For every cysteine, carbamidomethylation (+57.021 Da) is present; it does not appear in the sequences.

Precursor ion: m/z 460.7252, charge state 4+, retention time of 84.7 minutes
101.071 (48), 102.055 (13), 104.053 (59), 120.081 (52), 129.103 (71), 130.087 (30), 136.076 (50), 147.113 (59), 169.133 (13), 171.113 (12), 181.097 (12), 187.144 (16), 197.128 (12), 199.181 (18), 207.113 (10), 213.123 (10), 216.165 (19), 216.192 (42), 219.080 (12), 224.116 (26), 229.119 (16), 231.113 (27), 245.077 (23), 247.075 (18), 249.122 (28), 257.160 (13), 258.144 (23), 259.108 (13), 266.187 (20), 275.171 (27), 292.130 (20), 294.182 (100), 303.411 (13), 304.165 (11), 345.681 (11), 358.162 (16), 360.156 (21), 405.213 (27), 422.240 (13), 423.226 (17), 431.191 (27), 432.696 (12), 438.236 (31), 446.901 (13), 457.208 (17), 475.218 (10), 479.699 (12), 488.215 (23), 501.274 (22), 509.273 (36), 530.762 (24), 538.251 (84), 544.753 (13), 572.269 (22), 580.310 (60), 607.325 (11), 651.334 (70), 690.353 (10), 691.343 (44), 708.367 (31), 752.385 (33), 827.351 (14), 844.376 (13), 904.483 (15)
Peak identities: y1 (147.113), y2 (294.182), y3 (423.226), y4 (538.251), y5 (651.334), y6 (752.385), b2 (247.075), b8^2 (488.215), b9^2 (544.753), y1-H2O (129.103), y1-NH3 (130.087), y3-H2O (405.213), b6-NH3^2 (358.162), b8-NH3^2 (479.699), a2 (219.080), Imm-Q (101.071), Imm-E (102.055), Imm-M (104.053), Imm-F (120.081)
Proposed sequence: MDKNKDDQITLDEFK
Confidence: secure, 99%
Could also be: none found
Modified residues: none | Error: -0.2 ppm | Matched intensity: 45% | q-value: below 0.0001 | Organism: Homo sapiens | Precursor neutral mass: 1838.872 Da
Probably mixed in: EFTPPVQAAYQK [z=3] - y2 (275.171), y3 (438.236), b4 (475.218), y4 (509.273), b5 (572.269), y5 (580.310), y6 (708.367)

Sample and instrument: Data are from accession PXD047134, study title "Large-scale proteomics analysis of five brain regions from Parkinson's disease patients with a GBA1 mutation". Material from Homo sapiens was analysed. Sample conditions: material: brain tissue; clinical group: idiopathic Parkinson's disease. The proteins had been digested by trypsin. Instrument: Q Exactive HF, HCD.